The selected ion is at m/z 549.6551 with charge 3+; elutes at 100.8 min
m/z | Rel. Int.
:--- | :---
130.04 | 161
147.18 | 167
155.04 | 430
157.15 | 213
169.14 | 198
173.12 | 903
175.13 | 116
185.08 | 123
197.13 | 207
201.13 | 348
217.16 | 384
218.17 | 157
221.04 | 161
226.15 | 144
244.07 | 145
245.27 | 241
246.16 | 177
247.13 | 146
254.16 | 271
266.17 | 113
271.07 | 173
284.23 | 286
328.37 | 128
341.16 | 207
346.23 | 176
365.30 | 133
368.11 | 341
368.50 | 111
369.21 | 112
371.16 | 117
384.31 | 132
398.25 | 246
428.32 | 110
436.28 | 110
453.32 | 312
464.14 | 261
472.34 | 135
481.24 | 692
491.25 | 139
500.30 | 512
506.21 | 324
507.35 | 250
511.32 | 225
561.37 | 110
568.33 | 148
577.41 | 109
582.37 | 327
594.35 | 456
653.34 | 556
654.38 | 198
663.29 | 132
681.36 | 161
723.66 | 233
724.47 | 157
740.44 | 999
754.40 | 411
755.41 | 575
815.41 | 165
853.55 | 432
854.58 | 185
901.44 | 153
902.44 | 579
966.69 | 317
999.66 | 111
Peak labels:
ion	m/z
y1	147.18
y2	284.23
y3	398.25
y4	511.32
y5	582.37
y6	653.34
y7	740.44
y8	853.55
y9	966.69
b2	201.13
b6	568.33
b7	681.36
y2-18	266.17
b5-18	436.28
a2	173.12
y6 M+1	654.38
y8 M+1	854.58
Likeliest peptide: ISPGVNLLLSAALNHK (0.99)
Error: -4.9 ppm; Explained intensity: 35%; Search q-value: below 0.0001; Species: Prymnesium parvum

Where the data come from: This sample is of Prymnesium parvum origin. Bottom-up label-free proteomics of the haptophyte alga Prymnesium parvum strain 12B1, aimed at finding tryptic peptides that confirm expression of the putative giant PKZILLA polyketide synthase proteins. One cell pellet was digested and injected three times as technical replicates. The digesting enzyme was trypsin. The measurements used Orbitrap Fusion as the mass spectrometer and HCD for fragmentation. Expect fragment mass errors of up to 0.5 m/z.